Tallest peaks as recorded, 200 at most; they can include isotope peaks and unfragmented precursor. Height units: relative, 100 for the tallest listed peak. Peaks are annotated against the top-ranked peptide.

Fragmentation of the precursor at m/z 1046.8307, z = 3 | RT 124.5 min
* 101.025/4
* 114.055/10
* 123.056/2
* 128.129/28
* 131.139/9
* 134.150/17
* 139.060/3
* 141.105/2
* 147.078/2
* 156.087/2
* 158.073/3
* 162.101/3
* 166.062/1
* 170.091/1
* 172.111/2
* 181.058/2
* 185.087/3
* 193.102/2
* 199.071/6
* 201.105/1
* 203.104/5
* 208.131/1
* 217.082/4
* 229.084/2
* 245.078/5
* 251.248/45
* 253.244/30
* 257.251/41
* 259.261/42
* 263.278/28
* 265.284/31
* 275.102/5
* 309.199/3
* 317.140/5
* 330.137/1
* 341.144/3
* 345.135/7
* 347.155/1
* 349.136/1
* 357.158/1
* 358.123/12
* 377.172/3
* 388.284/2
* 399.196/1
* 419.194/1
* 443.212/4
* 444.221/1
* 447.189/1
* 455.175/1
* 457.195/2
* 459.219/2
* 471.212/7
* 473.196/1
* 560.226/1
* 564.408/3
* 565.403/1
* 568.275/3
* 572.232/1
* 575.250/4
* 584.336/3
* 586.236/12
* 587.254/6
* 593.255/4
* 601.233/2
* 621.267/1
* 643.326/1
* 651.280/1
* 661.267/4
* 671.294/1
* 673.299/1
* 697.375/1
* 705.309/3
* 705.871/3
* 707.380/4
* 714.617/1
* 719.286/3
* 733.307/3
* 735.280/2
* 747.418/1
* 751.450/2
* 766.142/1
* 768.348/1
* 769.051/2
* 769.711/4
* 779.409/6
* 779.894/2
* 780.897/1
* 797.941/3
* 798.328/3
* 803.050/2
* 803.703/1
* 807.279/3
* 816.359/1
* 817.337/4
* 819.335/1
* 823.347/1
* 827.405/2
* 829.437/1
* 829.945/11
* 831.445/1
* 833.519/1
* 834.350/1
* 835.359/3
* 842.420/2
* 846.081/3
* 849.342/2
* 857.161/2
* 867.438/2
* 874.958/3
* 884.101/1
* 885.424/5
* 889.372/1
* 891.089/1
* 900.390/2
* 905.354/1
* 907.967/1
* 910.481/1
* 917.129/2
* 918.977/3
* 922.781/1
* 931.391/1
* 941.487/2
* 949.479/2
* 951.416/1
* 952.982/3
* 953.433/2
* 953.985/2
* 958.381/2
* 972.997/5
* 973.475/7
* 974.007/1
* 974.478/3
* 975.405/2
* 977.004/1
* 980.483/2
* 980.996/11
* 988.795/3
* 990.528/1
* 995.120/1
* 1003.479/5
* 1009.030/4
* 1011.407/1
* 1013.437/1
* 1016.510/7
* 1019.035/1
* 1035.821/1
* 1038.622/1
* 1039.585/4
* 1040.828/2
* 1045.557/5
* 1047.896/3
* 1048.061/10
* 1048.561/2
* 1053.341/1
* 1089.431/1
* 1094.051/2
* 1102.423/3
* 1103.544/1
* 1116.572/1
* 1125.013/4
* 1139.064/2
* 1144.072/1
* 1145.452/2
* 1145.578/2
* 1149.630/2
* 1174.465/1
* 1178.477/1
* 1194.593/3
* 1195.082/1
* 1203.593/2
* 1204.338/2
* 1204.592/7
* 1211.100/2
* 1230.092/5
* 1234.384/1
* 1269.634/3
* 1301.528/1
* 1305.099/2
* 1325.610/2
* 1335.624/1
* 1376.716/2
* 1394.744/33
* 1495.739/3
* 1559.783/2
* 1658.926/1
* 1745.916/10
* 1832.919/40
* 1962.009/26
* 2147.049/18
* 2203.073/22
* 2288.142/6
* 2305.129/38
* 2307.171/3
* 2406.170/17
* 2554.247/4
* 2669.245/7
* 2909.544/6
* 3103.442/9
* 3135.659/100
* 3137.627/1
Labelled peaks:
1038.622	y6
1394.744	y9 +PMQ
779.409	y10++ +Y
829.945	y11++ +T
1745.916	y12 +S
1832.919	y13 +S
980.996	y15++ +GA
1016.510	y16++ +A
2147.049	y17 +D
2305.129	y19 +TG
2406.170	y20 +T
1203.593	y20++
114.055	b1 +[+42.0106]-A
229.084	b2 +D
358.123	b3 +E
471.212	b4 +I
586.236	b5 +D
733.307	b6 +F
834.350	b7 +T
1178.477	b11
1149.630	y7-NH3
907.967	y13-H2O++
2288.142	y19-NH3
1144.072	y19-H2O++
1194.593	y20-H2O++
1325.610	y22-H2O++
1089.431	b10-H2O
443.212	a4
705.309	a6
1040.828	parent-H2O+++
347.155	int(ASST)
357.158	int(PMQ)
128.129	reporter
131.139	reporter
134.150	reporter
Leading candidate: [+42.0106]-ADEIDFTTGDAGASSTYPMQC[+57.0215]SALRK[+304.2071] (very strong, 98%)
Mods: acetylation on the N-terminus, carbamidomethylation on C21 and a TMTpro tag on K26; Molecular formula: C126[13C]7H209N33[15N]2O48S2; Theoretical neutral mass: 3137.4606 Da; Intensity explained: 30%; Bonds covered: 16 of 25; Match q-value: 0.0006; Protein: Eukaryotic translation initiation factor 5A (Eif5a2, A0A9J7KDU8); Protein positions: 15-40; Protein's organism: Cricetulus griseus; Precursor neutral mass: 3137.470 Da

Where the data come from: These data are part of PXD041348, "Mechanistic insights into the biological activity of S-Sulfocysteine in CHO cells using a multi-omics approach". The analysed material came from Cricetulus griseus. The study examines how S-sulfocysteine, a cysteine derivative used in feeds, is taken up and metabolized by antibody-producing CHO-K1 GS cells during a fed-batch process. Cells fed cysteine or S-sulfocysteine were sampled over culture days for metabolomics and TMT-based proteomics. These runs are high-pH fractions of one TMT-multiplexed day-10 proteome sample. Conditions of this sample: run type: fraction series; strain: CHO-K1 GS; material: cells; extract: tryptic peptides, high pH reversed-phase fraction; fraction: fraction 2. The sample was digested using trypsin. Acquisition was done on timsTOF Pro.